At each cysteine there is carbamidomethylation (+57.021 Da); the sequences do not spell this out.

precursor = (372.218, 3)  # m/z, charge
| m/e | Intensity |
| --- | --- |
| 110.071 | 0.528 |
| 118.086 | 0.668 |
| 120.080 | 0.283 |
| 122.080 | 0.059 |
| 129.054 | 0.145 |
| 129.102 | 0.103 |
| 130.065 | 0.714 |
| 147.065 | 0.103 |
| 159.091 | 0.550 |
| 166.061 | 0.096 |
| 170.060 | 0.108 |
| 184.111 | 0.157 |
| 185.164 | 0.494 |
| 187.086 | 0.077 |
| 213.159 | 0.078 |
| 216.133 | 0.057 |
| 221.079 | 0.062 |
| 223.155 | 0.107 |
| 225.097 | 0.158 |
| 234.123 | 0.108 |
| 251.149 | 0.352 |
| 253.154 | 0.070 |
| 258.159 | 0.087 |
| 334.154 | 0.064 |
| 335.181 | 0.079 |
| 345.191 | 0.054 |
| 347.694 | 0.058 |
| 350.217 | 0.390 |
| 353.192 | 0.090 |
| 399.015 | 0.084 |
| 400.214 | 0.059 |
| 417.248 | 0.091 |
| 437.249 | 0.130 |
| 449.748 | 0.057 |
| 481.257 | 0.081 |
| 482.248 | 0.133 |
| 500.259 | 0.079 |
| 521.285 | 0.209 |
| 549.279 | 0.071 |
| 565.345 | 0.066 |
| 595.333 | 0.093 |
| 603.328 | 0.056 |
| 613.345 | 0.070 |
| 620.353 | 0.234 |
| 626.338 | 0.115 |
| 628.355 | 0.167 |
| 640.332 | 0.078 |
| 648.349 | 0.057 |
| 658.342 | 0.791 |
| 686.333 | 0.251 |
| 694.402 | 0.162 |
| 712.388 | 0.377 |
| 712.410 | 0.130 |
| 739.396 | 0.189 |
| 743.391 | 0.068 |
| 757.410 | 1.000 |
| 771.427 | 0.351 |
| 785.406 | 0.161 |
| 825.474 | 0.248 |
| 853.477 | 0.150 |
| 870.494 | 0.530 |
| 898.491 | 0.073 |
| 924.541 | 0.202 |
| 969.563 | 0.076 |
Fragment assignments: {"y1 +V": 118.09, "b2 +VL": 213.16, "b3 +H": 350.22, "b4 +S": 437.25, "b5 +K": 565.35, "b6 +F": 712.41, "b7 +W": 898.49, "b7(2+)": 449.75, "b6-H2O": 694.40, "a2": 185.16, "a7": 870.49, "int HSK-H2O": 335.18, "int HSK": 353.19, "int HSKF": 500.26, "int SKFW": 549.28, "imm(H)": 110.07, "imm(F)": 120.08, "imm(W)": 159.09}
Possible sequences:
#1 VLHSKFWVV (0.99)
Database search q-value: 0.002
Protein: 5'-3' exonuclease PLD4 (PLD4, Q96BZ4)
Position in protein: 212-220
Neutral mass: 1113.632 Da

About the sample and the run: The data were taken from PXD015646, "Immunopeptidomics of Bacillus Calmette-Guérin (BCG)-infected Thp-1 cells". The sample: organism: Homo sapiens infected with Mycobacterium bovis BCG; strain: THP-1; material: macrophage-like cells (PMA-differentiated); treatment: infection with BCG-GFP; extract: HLA class I-bound peptides (W6/32 immunoprecipitation); fraction: pooled odd HPLC fractions. Digestion enzyme: none used. Instrument for these spectra: Orbitrap Fusion Lumos.